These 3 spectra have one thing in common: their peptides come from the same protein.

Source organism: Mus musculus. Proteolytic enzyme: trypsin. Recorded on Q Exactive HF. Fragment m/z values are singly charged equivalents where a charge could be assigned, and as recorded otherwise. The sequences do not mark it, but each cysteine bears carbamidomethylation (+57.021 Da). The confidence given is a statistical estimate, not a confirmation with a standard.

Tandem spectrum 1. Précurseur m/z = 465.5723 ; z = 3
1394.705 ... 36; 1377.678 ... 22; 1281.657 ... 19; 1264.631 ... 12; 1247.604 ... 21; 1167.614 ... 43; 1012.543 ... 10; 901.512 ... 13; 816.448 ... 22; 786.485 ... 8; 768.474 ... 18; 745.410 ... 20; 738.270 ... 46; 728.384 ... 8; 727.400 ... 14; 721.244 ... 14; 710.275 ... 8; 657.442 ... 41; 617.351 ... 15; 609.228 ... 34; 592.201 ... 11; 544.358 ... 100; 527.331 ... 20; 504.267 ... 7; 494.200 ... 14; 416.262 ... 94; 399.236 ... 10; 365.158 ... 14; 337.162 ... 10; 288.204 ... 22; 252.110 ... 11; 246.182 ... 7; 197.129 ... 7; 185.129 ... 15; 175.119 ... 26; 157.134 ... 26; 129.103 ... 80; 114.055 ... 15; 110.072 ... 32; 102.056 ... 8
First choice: [Acetyl]-ANHEDEIKQLR [99%]
Interpreted peaks:
1394.705 ... 36 "prec"; 1377.678 ... 22 "?"; 1281.657 ... 19 "y10"; 1264.631 ... 12 "y10-NH3"; 1247.604 ... 21 "?"; 1167.614 ... 43 "y9"; 1012.543 ... 10 "y8-H2O"; 901.512 ... 13 "y7"; 816.448 ... 22 "?"; 786.485 ... 8 "y6"; 768.474 ... 18 "y6-H2O"; 745.410 ... 20 "?"; 738.270 ... 46 "b6"; 728.384 ... 8 "?"; 727.400 ... 14 "?"; 721.244 ... 14 "b6-NH3"; 710.275 ... 8 "a6"; 657.442 ... 41 "y5"; 617.351 ... 15 "?"; 609.228 ... 34 "b5"; 592.201 ... 11 "b5-NH3"; 544.358 ... 100 "y4"; 527.331 ... 20 "y4-NH3"; 504.267 ... 7 "?"; 494.200 ... 14 "b4"; 416.262 ... 94 "y3"; 399.236 ... 10 "y3-NH3"; 365.158 ... 14 "b3"; 337.162 ... 10 "a3"; 288.204 ... 22 "y2"; 252.110 ... 11 "int. NH"; 246.182 ... 7 "?"; 197.129 ... 7 "?"; 185.129 ... 15 "?"; 175.119 ... 26 "y1"; 157.134 ... 26 "?"; 129.103 ... 80 "?"; 114.055 ... 15 "b1"; 110.072 ... 32 "H immonium"; 102.056 ... 8 "E immonium"

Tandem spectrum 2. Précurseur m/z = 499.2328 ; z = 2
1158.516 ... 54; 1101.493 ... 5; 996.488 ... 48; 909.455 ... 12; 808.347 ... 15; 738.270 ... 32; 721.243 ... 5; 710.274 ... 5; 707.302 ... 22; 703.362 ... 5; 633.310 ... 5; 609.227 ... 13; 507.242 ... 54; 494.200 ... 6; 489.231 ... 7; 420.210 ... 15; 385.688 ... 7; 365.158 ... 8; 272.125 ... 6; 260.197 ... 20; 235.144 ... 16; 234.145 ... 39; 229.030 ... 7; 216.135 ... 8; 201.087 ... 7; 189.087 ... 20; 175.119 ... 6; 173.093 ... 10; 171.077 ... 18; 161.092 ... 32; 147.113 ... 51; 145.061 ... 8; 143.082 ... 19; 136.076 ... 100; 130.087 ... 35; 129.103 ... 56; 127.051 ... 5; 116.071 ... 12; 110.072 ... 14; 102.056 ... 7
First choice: [Acetyl]-ANHEDEIK [99%]
Interpreted peaks:
1158.516 ... 54 "?"; 1101.493 ... 5 "?"; 996.488 ... 48 "?"; 909.455 ... 12 "?"; 808.347 ... 15 "?"; 738.270 ... 32 "b6"; 721.243 ... 5 "b6-NH3"; 710.274 ... 5 "a6"; 707.302 ... 22 "?"; 703.362 ... 5 "?"; 633.310 ... 5 "y5"; 609.227 ... 13 "b5"; 507.242 ... 54 "?"; 494.200 ... 6 "b4"; 489.231 ... 7 "?"; 420.210 ... 15 "?"; 385.688 ... 7 "y6(2+)"; 365.158 ... 8 "b3"; 272.125 ... 6 "?"; 260.197 ... 20 "y2"; 235.144 ... 16 "?"; 234.145 ... 39 "?"; 229.030 ... 7 "?"; 216.135 ... 8 "?"; 201.087 ... 7 "?"; 189.087 ... 20 "?"; 175.119 ... 6 "?"; 173.093 ... 10 "?"; 171.077 ... 18 "?"; 161.092 ... 32 "?"; 147.113 ... 51 "y1"; 145.061 ... 8 "?"; 143.082 ... 19 "?"; 136.076 ... 100 "?"; 130.087 ... 35 "y1-NH3"; 129.103 ... 56 "y1-H2O"; 127.051 ... 5 "?"; 116.071 ... 12 "?"; 110.072 ... 14 "H immonium"; 102.056 ... 7 "E immonium"

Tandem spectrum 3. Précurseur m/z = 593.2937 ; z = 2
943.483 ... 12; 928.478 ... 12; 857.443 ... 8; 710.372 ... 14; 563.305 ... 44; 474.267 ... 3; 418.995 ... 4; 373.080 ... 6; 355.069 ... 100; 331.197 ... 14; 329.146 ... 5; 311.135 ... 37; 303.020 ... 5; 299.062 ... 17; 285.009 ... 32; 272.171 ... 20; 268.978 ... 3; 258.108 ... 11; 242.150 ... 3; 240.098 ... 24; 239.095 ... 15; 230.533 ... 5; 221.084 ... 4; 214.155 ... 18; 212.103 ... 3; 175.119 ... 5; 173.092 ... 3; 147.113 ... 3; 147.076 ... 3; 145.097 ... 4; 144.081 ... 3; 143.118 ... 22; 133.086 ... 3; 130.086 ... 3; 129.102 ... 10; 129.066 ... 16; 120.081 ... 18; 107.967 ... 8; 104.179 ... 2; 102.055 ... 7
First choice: EQAFFPGHPR [99%]
Interpreted peaks:
943.483 ... 12 "?"; 928.478 ... 12 "y8"; 857.443 ... 8 "y7"; 710.372 ... 14 "y6"; 563.305 ... 44 "y5"; 474.267 ... 3 "?"; 418.995 ... 4 "?"; 373.080 ... 6 "?"; 355.069 ... 100 "?"; 331.197 ... 14 "?"; 329.146 ... 5 "b3"; 311.135 ... 37 "b3-H2O"; 303.020 ... 5 "?"; 299.062 ... 17 "?"; 285.009 ... 32 "?"; 272.171 ... 20 "y2"; 268.978 ... 3 "?"; 258.108 ... 11 "b2"; 242.150 ... 3 "?"; 240.098 ... 24 "b2-H2O"; 239.095 ... 15 "?"; 230.533 ... 5 "?"; 221.084 ... 4 "?"; 214.155 ... 18 "?"; 212.103 ... 3 "?"; 175.119 ... 5 "y1"; 173.092 ... 3 "?"; 147.113 ... 3 "?"; 147.076 ... 3 "?"; 145.097 ... 4 "?"; 144.081 ... 3 "?"; 143.118 ... 22 "?"; 133.086 ... 3 "?"; 130.086 ... 3 "?"; 129.102 ... 10 "?"; 129.066 ... 16 "?"; 120.081 ... 18 "F immonium"; 107.967 ... 8 "?"; 104.179 ... 2 "?"; 102.055 ... 7 "a1"

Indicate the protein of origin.
OTTMUSG00000019138 protein (Gm10439, Q32MH1).

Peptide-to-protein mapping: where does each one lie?
ANHEDEIK (2-9), ANHEDEIKQLR (2-12), EQAFFPGHPR (36-45).

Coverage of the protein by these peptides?
21/433 residues (5%).